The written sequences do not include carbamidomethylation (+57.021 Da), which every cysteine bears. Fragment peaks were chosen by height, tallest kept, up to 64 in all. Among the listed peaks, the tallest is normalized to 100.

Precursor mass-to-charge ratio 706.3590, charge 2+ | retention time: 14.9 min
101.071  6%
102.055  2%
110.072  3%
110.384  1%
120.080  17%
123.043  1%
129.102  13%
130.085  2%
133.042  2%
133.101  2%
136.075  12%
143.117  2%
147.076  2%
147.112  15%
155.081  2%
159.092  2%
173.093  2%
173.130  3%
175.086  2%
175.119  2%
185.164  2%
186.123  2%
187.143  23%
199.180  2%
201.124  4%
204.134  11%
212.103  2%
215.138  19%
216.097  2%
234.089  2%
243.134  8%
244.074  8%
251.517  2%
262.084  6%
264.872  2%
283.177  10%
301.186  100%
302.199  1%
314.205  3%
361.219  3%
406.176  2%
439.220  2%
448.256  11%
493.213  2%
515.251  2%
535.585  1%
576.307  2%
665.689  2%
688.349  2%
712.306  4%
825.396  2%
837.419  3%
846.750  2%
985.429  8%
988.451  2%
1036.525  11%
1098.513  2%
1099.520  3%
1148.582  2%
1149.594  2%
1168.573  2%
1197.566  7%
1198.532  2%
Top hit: TIVLCLGSEYEK
Match confidence: high, 99%
Modified residues: only the fixed ones
Error: -2.1 ppm
Explained intensity: 32%
Bonds covered: 7 of 11
Source protein: Formin-A (forA, Q54WH2)
Organism: Dictyostelium discoideum
Measured neutral mass: 1410.703 Da
Residues whose order the peaks leave open: T1-I2, G7-E9, Y10-E11
Assigned peaks:
102.055,imm(E)
129.102,y1-H2O
130.085,y1-NH3
133.042,imm(C(cam))
136.075,imm(Y)
147.112,y1
187.143,a2
215.138,b2
314.205,b3
439.220,y3
493.213,y8 2+
712.306,y6
825.396,y7
985.429,y8
1098.513,y9
1099.520,y9 M+1
1197.566,y10

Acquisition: Species listed for the study: Dictyostelium discoideum and Salmonella enterica subsp. enterica serovar Typhimurium str. 14028S. Conditions of this sample: fraction: gel slice 2. The protease used was trypsin. The spectra come from Q Exactive, and fragmentation was by HCD.